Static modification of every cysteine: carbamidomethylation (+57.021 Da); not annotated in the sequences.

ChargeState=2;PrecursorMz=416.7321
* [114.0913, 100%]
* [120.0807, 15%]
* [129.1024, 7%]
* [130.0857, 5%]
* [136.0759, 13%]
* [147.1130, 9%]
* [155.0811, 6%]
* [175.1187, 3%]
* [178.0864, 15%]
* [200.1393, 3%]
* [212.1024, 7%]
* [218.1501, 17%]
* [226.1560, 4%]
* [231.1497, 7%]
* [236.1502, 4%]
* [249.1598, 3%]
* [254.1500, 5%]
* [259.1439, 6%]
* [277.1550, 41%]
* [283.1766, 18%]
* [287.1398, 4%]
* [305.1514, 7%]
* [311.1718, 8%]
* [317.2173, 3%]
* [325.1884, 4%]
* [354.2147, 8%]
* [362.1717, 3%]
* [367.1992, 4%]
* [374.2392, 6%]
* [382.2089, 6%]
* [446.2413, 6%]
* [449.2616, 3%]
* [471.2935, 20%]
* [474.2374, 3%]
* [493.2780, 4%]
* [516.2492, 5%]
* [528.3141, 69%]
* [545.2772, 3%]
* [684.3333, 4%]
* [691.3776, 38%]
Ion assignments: 147.11 y1; 218.15 y2; 317.22 y3; 374.24 y4; 471.29 y5; 236.15 y5 2+; 528.31 y6; 691.38 y7; 305.15 b2; 362.17 b3; 516.25 b5; 129.10 y1-H2O; 130.09 y1-NH3; 200.14 y2-H2O; 287.14 b2-H2O; 114.09 a1; 277.16 a2; 155.08 internal GP; 212.10 internal GPG; 254.15 internal PGV; 311.17 internal GPGV; 325.19 internal PGVA; 136.08 imm Y
Top candidate: [Acetyl]-VYGPGVAK - 99%
Modified residues: acetylation on the N-terminus | Monoisotopic mass: 831.4491 Da | Error: +0.7 ppm | Backbone bonds with an ion: 7 of 7 | Protein: Filamin-A (FLNA, P21333) | Protein positions: 774-781 | Species: Homo sapiens | Precursor neutral mass: 831.450 Da | Order not shown by the fragments: none

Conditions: The sample was sourced from Homo sapiens. The digesting enzyme was trypsin. Fragmentation by HCD.